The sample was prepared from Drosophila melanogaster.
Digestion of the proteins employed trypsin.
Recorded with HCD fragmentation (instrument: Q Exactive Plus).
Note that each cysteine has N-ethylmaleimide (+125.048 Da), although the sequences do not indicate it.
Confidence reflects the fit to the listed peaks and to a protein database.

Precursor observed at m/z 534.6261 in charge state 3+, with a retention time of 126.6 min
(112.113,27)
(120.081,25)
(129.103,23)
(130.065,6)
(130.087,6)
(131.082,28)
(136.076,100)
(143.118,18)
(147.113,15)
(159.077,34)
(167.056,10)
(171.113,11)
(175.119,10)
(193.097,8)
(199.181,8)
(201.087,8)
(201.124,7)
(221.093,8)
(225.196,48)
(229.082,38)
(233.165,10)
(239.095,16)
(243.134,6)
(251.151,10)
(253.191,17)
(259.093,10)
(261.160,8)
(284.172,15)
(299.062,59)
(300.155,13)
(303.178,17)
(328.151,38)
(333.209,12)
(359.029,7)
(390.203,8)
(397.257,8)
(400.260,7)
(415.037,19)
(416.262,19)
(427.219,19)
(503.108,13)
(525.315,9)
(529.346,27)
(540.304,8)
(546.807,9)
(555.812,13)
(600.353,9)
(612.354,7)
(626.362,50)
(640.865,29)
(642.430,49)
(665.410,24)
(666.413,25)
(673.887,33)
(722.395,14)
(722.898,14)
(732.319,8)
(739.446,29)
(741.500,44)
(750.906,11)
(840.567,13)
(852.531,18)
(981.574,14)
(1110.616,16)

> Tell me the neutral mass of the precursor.
1600.856 Da, calculated as (m/z − 1.00728) × 3.

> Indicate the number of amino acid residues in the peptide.
It contains 14 residues.

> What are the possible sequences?
TGYGIEELITQLHK
Est. probability: 0.99

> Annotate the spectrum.
147.113  y1
284.172  y2
397.257  y3
525.315  y4
626.362  y5
739.446  y6
852.531  y7
981.574  y8
1110.616  y9
555.812  y9²⁺
612.354  y10²⁺
640.865  y11²⁺
722.395  y12²⁺
750.906  y13²⁺
159.077  b2
129.103  y1-H2O
130.087  y1-NH3
546.807  y9-H2O²⁺
732.319  b7-H2O
131.082  a2
300.155  internal GIE
136.076  Imm-Y
722.898  y12²⁺+i

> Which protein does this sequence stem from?
RE23670p (Dmel\CG10914, Q8SZ15), residues 258 to 271.

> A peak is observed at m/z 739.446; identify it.
The peak at m/z 739.446 is y6: the last 6 residues (ITQLHK), charge 1+.

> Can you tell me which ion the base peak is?
m/z 136.076 is identified as Imm-Y, representing the immonium ion of tyrosine.

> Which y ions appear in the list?
y1, y2, y3, y4, y5, y6, y7, y8, y9, y10, y11, y12 and y13.